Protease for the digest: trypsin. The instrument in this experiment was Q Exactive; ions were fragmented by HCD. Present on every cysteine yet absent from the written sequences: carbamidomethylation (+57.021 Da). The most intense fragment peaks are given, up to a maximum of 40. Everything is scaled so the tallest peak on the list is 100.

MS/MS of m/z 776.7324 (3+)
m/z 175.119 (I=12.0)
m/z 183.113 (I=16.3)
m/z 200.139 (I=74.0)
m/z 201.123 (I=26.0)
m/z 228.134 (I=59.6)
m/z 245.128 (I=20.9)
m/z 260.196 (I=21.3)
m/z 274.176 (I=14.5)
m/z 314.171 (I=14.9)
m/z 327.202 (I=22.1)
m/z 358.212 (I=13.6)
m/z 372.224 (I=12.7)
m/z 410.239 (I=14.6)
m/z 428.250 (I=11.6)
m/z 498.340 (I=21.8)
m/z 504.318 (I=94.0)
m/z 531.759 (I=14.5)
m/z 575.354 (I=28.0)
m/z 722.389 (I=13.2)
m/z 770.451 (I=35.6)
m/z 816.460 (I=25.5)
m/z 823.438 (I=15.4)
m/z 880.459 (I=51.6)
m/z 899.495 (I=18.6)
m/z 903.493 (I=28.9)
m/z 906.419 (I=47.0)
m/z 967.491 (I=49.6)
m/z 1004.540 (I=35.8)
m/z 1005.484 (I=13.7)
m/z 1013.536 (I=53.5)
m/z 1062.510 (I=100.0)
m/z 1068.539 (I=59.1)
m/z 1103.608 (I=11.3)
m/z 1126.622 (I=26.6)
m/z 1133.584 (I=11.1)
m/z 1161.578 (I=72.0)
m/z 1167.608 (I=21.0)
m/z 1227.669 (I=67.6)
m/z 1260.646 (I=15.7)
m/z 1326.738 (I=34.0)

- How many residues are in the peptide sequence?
  It has 22 residues.

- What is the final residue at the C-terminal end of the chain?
  Lysine, K.

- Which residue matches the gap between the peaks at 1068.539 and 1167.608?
  A difference of 99.069 is observed; it matches valine (V), residue mass 99.068.

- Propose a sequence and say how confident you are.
  KVFSEGEEVGVVTSGTM(+15.99)APFLK
Probability correct: 0.99
Also possible: none close

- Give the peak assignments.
  183.113 is int(VT-H2O), 201.123 is int(VT), 245.128 is int(PF), 260.196 is y2, 358.212 is b3-NH3, 504.318 is y4, 531.759 is b10^2, 575.354 is y5, 722.389 is y6, 816.460 is y8-CH4SO, 823.438 is y7, 880.459 is y8, 903.493 is y9-CH4SO, 906.419 is b8, 967.491 is y9, 1004.540 is y10-CH4SO, 1005.484 is b9, 1062.510 is b10, 1068.539 is y10, 1103.608 is y11-CH4SO, 1133.584 is a11, 1161.578 is b11, 1167.608 is y11, 1260.646 is b12

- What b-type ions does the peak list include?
  b8, b9, b10, b11 and b12.

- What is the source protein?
  Aminomethyltransferase (gcvT, B5Y9D5, Coprothermobacter proteolyticus), residues 296 to 317.

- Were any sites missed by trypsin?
  1 found, after K1.

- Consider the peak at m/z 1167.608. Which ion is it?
  m/z 1167.608, ion y11, the last 11 residues (VTSGTMAPFLK), charge 1+.